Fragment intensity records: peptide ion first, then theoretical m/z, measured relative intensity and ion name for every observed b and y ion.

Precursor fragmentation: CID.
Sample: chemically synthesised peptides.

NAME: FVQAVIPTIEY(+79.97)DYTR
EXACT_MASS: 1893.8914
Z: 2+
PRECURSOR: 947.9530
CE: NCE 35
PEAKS
375.203/300 b_3,
446.240/600 b_4,
545.308/1700 b_5,
658.392/2500 b_6,
797.287/300 y_5,
824.885/300 y_13++,
856.493/100 b_8,
926.329/900 y_6,
969.577/200 b_9,
1039.413/200 y_7,
1098.619/100 b_10,
1140.461/200 y_8,
1237.514/10000 y_9,
1350.598/3601 y_10,
1449.666/400 y_11,
1520.703/300 y_12

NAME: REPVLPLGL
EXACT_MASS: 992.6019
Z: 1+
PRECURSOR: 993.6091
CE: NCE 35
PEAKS
286.151/1100 b_2,
302.207/100 y_3,
383.204/200 b_3,
399.260/8999 y_4,
482.272/3000 b_4,
512.344/1899 y_5,
595.356/6602 b_5,
611.413/200 y_6,
692.409/400 b_6,
708.465/4800 y_7,
805.493/2400 b_7,
837.508/1100 y_8,
862.515/10000 b_8

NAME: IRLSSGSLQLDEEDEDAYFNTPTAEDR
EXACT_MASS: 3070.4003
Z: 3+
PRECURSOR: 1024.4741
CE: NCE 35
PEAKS
290.146/200 y_2,
419.188/500 y_3,
470.309/200 b_4,
490.226/500 y_4,
557.341/200 b_5,
591.273/400 y_5,
607.278/300 y_10++,
614.362/100 b_6,
642.796/100 y_11++,
650.349/100 b_12++,
688.326/10000 y_6,
701.394/500 b_7,
714.870/400 b_13++,
764.831/200 y_13++,
772.384/700 b_14++,
789.374/4399 y_7,
814.478/800 b_8,
822.345/200 y_14++,
836.905/1100 b_15++,
886.866/2000 y_15++,
894.418/2100 b_16++,
903.417/5898 y_8,
929.937/1600 b_17++,
942.537/1700 b_9,
951.387/400 y_16++,
1008.901/200 y_17++,
1011.469/5000 b_18++,
1050.485/8999 y_9,
1055.621/1000 b_10,
1065.443/300 y_18++,
1085.003/4099 b_19++,
1129.472/200 y_19++,
1142.024/3899 b_20++,
1170.648/1500 b_11,
1186.014/100 y_20++,
1192.548/7002 b_21++,
1213.548/3301 y_10,
1258.041/200 y_22++,
1284.585/1200 y_11,
1291.598/500 b_23++,
1299.690/600 b_12,
1301.557/200 y_23++,
1327.117/800 b_24++,
1391.638/1600 b_25++,
1399.612/700 y_12,
1401.615/500 y_25++,
1428.733/300 b_13,
1449.152/600 b_26++,
1528.655/300 y_13,
1543.760/400 b_14,
1643.682/200 y_14,
1672.802/200 b_15,
1787.829/300 b_16,
1858.866/500 b_17

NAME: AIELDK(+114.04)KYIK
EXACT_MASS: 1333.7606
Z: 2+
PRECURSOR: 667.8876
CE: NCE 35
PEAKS
260.197/900 y_2,
314.171/2300 b_3,
397.250/600 y_5++,
423.260/2300 y_3,
427.255/600 b_4,
454.764/500 y_6++,
511.306/4299 y_7++,
538.293/400 b_8++,
542.282/1801 b_5,
575.827/10000 y_8++,
594.835/700 b_9++,
632.369/2300 y_9++,
793.493/6802 y_5,
908.520/6001 y_6,
912.515/1500 b_7,
1021.604/4099 y_7,
1075.578/2200 b_8,
1150.647/3799 y_8,
1188.662/5601 b_9

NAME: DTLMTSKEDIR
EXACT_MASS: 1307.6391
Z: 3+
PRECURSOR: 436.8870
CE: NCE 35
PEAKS
175.119/400 y_1,
217.082/1801 b_2,
288.203/2700 y_2,
330.166/700 b_3,
374.203/600 y_6++,
389.194/300 b_7++,
403.230/500 y_3,
424.727/5298 y_7++,
453.715/100 b_8++,
461.206/200 b_4,
490.247/7700 y_8++,
511.229/800 b_9++,
532.273/700 y_4,
546.790/10000 y_9++,
562.254/200 b_5,
567.771/100 b_10++,
597.313/400 y_10++

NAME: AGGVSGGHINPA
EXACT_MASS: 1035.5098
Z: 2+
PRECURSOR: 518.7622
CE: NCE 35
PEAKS
186.087/500 b_3,
187.108/5601 y_2,
285.156/1600 b_4,
301.151/500 y_3,
372.188/700 b_5,
414.235/100 y_4,
425.712/300 b_10++,
426.222/300 y_9++,
429.209/200 b_6,
454.733/800 y_10++,
474.238/1500 b_11++,
483.244/600 y_11++,
486.231/200 b_7,
551.294/100 y_5,
608.315/500 y_6,
623.290/300 b_8,
665.337/2200 y_7,
736.374/1000 b_9,
752.369/6401 y_8,
850.417/10000 b_10,
851.437/3799 y_9,
908.458/200 y_10

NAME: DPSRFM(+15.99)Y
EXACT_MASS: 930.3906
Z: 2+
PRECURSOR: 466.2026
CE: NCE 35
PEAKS
182.081/5298 y_1,
213.087/2100 b_2,
228.614/300 b_4++,
300.119/700 b_3,
302.148/200 b_5++,
329.117/2700 y_2,
360.163/200 y_5++,
375.666/10000 b_6++,
408.689/7002 y_6++,
456.220/5098 b_4,
476.185/2900 y_3,
603.289/3000 b_5,
632.286/1400 y_4,
719.318/4700 y_5,
750.324/9502 b_6,
816.371/100 y_6

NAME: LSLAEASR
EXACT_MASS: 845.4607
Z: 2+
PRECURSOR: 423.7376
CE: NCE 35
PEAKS
175.119/500 y_1,
201.123/3999 b_2,
262.151/1000 y_2,
314.207/1100 b_3,
323.680/4099 y_6++,
333.188/2900 y_3,
367.196/800 y_7++,
385.245/2400 b_4,
462.231/6401 y_4,
514.287/800 b_5,
533.268/9302 y_5,
585.324/400 b_6,
646.352/10000 y_6,
672.356/100 b_7,
733.384/2700 y_7

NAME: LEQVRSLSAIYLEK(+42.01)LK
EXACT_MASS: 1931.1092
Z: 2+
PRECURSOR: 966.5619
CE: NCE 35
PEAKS
371.193/400 b_3,
430.302/3301 y_3,
470.261/300 b_4,
492.777/200 b_9++,
510.310/100 y_8++,
549.319/400 b_10++,
559.345/2200 y_4,
626.362/1200 b_5,
630.851/500 b_11++,
653.884/200 y_11++,
672.429/2900 y_5,
687.393/700 b_12++,
713.394/900 b_6,
731.935/500 y_12++,
781.469/600 y_13++,
826.478/1801 b_7,
835.492/5601 y_6,
836.967/4500 b_14++,
845.499/7500 y_14++,
893.509/1000 b_15++,
910.020/1200 y_15++,
913.510/1500 b_8,
948.576/4299 y_7,
984.547/3000 b_9,
1019.614/1400 y_8,
1097.631/10000 b_10,
1106.646/2000 y_9,
1219.730/600 y_10,
1260.695/5200 b_11,
1306.762/1600 y_11,
1373.779/4299 b_12,
1462.863/300 y_12,
1502.821/5801 b_13,
1561.931/100 y_13,
1672.927/2800 b_14,
1689.990/100 y_14,
1786.011/1400 b_15

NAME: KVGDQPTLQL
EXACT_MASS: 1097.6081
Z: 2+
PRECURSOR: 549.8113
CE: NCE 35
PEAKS
228.171/200 b_2,
260.160/1400 y_2,
373.245/400 y_3,
400.219/2100 b_4,
420.235/700 b_8++,
474.292/100 y_4,
484.264/10000 b_9++,
528.278/3999 b_5,
571.345/3501 y_5,
625.330/200 b_6,
699.404/600 y_6,
726.378/1500 b_7,
839.462/6499 b_8,
871.452/400 y_8,
967.521/1300 b_9

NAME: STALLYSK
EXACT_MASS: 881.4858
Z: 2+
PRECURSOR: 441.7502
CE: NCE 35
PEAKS
189.087/2820 b_2,
234.145/513 y_2,
260.124/769 b_3,
347.710/256 y_6++,
373.208/1794 b_4,
397.208/2307 y_3,
398.234/769 y_7++,
486.292/1025 b_5,
510.292/2563 y_4,
623.376/2563 y_5,
649.356/256 b_6,
694.413/10000 y_6

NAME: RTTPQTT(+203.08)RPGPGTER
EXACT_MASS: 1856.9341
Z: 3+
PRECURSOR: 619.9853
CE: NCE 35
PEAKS
175.119/400 y_1,
304.162/100 y_2,
343.185/300 b_6++,
357.182/200 y_7++,
359.204/100 b_3,
435.233/300 y_8++,
462.231/200 y_4,
559.283/1500 y_5,
573.299/4800 b_8++,
584.315/800 b_5,
587.297/200 y_9++,
650.336/600 b_10++,
685.363/200 b_6,
698.863/100 b_11++,
713.358/5498 y_7,
727.373/600 b_12++,
750.376/1200 y_12++,
777.897/1100 b_13++,
800.900/100 y_13++,
842.418/10000 b_14++,
851.424/3201 y_14++,
989.490/200 b_7,
1145.591/100 b_8

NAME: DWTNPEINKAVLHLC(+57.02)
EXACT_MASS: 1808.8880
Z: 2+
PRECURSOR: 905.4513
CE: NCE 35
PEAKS
292.133/800 y_2,
302.114/1200 b_2,
403.161/500 b_3,
429.191/2800 y_3,
517.204/400 b_4,
534.305/400 y_9++,
542.276/2300 y_4,
549.764/200 b_9++,
585.283/100 b_10++,
598.826/200 y_10++,
614.257/200 b_5,
634.817/100 b_11++,
641.344/1400 y_5,
647.353/3899 y_11++,
691.359/300 b_12++,
704.374/3000 y_12++,
712.381/1700 y_6,
743.299/400 b_6,
754.898/3999 y_13++,
759.889/8901 b_13++,
816.431/10000 b_14++,
840.476/1500 y_7,
847.938/9399 y_14++,
856.384/1100 b_7,
954.519/3401 y_8,
970.427/300 b_8,
1067.603/1600 y_9,
1098.521/300 b_9,
1169.559/1100 b_10,
1196.646/700 y_10,
1268.627/3701 b_11,
1293.698/8999 y_11,
1381.711/4199 b_12,
1407.741/800 y_12,
1508.789/300 y_13,
1518.770/1200 b_13

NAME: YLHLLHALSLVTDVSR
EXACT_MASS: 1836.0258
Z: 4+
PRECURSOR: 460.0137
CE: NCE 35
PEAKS
175.119/200 y_1,
238.627/400 y_4++,
262.151/1801 y_2,
277.155/400 b_2,
289.151/3799 y_5++,
338.685/500 y_6++,
361.219/2400 y_3,
387.897/200 b_10+++,
389.224/600 b_6++,
395.227/100 y_7++,
414.214/200 b_3,
420.920/2200 b_11+++,
424.742/300 b_7++,
437.586/200 y_12+++,
438.743/100 y_8++,
454.603/300 b_12+++,
476.246/2800 y_4,
481.285/100 b_8++,
492.945/1000 b_13+++,
524.801/600 b_9++,
525.968/1500 b_14+++,
554.979/400 b_15+++,
558.661/100 y_15+++,
577.294/3301 y_5,
581.343/8701 b_10++,
630.877/10000 b_11++,
640.382/100 b_5,
676.362/100 y_6,
681.401/1300 b_12++,
738.914/1500 b_13++